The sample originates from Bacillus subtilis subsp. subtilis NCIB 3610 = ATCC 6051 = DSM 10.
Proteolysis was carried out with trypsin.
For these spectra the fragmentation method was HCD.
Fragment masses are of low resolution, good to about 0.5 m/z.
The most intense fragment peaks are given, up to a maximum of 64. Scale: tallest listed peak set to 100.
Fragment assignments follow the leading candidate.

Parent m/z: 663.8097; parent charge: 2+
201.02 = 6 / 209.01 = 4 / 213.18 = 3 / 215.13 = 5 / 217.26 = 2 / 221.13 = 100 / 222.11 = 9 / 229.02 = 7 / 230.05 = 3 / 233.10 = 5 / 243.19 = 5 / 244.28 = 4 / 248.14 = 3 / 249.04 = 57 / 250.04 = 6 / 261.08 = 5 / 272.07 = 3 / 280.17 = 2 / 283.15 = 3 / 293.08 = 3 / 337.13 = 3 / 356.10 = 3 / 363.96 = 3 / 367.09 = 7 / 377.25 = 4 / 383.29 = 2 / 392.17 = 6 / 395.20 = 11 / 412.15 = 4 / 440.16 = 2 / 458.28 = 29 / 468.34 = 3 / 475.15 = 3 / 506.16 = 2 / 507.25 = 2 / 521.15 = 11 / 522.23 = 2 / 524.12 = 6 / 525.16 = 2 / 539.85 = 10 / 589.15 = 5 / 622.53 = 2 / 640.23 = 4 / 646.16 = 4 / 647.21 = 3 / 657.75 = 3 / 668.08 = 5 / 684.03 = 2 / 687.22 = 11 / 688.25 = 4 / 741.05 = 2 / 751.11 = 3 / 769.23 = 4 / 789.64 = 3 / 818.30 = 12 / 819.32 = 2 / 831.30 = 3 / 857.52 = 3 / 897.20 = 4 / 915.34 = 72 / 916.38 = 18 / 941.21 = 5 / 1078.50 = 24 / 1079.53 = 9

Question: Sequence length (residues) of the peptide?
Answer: A total of 10 residues.

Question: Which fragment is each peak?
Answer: {"248.14": "y2 +TK", "395.20": "y3 +F", "524.12": "y4 +E", "687.22": "y5 +Y", "818.30": "y6 +M", "915.34": "y7 +P", "458.28": "y7++", "1078.50": "y8 +Y", "539.85": "y8++", "249.04": "b2 +TF", "412.15": "b3 +Y", "640.23": "b5 +PM", "377.25": "y3-H2O", "506.16": "y4-H2O", "221.13": "a2", "525.16": "y4 13C", "688.25": "y5 13C", "819.32": "y6 13C", "916.38": "y7 13C", "1079.53": "y8 13C"}

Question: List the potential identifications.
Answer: TFYPMYEFTK
Confidence: high, 99%

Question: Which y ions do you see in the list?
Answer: y2, y3, y4, y5, y6, y7 and y8.